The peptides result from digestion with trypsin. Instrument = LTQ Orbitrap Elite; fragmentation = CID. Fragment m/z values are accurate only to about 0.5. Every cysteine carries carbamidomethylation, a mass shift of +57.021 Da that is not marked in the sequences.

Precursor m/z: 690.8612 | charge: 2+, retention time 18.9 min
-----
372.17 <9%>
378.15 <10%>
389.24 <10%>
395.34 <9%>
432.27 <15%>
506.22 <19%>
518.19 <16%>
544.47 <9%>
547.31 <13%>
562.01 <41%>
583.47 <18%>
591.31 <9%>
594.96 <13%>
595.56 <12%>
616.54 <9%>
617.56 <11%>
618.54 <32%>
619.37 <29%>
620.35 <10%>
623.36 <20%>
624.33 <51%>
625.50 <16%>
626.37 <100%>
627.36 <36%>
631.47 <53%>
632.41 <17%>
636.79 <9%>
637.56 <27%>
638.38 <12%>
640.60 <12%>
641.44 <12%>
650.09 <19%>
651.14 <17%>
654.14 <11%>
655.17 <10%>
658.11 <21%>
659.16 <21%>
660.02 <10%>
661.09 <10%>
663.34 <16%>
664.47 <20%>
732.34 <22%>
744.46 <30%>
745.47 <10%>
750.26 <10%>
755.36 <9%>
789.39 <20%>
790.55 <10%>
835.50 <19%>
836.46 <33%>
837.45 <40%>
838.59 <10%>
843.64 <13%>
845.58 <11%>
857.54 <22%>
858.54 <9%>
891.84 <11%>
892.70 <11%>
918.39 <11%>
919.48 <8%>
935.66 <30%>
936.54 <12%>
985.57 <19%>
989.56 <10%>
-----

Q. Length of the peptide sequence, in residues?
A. 11 residues.

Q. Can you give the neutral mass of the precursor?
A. The calculation (m/z − 1.00728) × 2 returns 1379.708 Da.

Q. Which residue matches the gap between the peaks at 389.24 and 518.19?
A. The gap is 128.95, which matches glutamate (E), residue mass 129.04.

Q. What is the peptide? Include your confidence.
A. EEHQIILENQK [very high, 99%]

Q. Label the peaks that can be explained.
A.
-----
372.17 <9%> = ?
378.15 <10%> = b3-H2O
389.24 <10%> = y3
395.34 <9%> = ?
432.27 <15%> = ?
506.22 <19%> = b4-H2O
518.19 <16%> = y4
544.47 <9%> = ?
547.31 <13%> = ?
562.01 <41%> = y9(2+)
583.47 <18%> = ?
591.31 <9%> = ?
594.96 <13%> = ?
595.56 <12%> = ?
616.54 <9%> = ?
617.56 <11%> = ?
618.54 <32%> = ?
619.37 <29%> = ?
620.35 <10%> = ?
623.36 <20%> = ?
624.33 <51%> = ?
625.50 <16%> = ?
626.37 <100%> = y10(2+)
627.36 <36%> = ?
631.47 <53%> = y5
632.41 <17%> = y5 iso1
636.79 <9%> = ?
637.56 <27%> = ?
638.38 <12%> = ?
640.60 <12%> = ?
641.44 <12%> = ?
650.09 <19%> = ?
651.14 <17%> = ?
654.14 <11%> = ?
655.17 <10%> = ?
658.11 <21%> = ?
659.16 <21%> = ?
660.02 <10%> = ?
661.09 <10%> = ?
663.34 <16%> = ?
664.47 <20%> = ?
732.34 <22%> = ?
744.46 <30%> = y6
745.47 <10%> = y6 iso1
750.26 <10%> = ?
755.36 <9%> = ?
789.39 <20%> = ?
790.55 <10%> = ?
835.50 <19%> = ?
836.46 <33%> = ?
837.45 <40%> = ?
838.59 <10%> = ?
843.64 <13%> = ?
845.58 <11%> = ?
857.54 <22%> = y7
858.54 <9%> = y7 iso1
891.84 <11%> = ?
892.70 <11%> = ?
918.39 <11%> = ?
919.48 <8%> = ?
935.66 <30%> = ?
936.54 <12%> = ?
985.57 <19%> = y8
989.56 <10%> = ?
-----

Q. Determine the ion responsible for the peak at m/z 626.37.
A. mz=626.37; ion=y10(2+); description=the last 10 residues (EHQIILENQK), charge 2+

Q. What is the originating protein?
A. Fibrinogen silencer-binding protein (FSBP, O95073), residues 241 to 251.

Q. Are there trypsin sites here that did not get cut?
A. Count: 0.

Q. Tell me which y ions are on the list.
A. y3, y4, y5, y6, y7, y8, y9 and y10.